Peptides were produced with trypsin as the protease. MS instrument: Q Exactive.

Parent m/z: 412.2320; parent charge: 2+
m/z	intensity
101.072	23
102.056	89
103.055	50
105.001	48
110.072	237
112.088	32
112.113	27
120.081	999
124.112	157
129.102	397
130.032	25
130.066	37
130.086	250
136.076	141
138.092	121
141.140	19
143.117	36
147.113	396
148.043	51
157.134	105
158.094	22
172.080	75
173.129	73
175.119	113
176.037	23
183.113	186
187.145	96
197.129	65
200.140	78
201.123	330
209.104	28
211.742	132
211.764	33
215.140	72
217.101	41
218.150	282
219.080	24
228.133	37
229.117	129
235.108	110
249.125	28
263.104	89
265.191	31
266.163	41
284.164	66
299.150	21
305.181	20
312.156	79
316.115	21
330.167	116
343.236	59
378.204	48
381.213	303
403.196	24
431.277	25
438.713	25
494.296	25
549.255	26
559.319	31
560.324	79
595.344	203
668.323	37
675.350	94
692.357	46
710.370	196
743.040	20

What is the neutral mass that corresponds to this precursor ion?
Taking the proton mass 1.00728 off the m/z and then multiplying by 2 gives 822.449 Da.

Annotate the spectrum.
[(147.113, "y1 +K"), (218.150, "y2 +A"), (381.213, "y3 +Y"), (494.296, "y4 +I"), (595.344, "y5 +T"), (710.370, "y6 +N[Deamidated]"), (229.117, "b2 +LN[Deamidated]"), (330.167, "b3 +T"), (129.102, "y1-H2O"), (130.086, "y1-NH3"), (200.140, "y2-H2O"), (692.357, "y6-H2O"), (312.156, "b3-H2O"), (201.123, "a2"), (378.204, "internal TIY"), (136.076, "imm(Y)")]

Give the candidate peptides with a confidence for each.
LN[Deamidated]TIYAK - 99%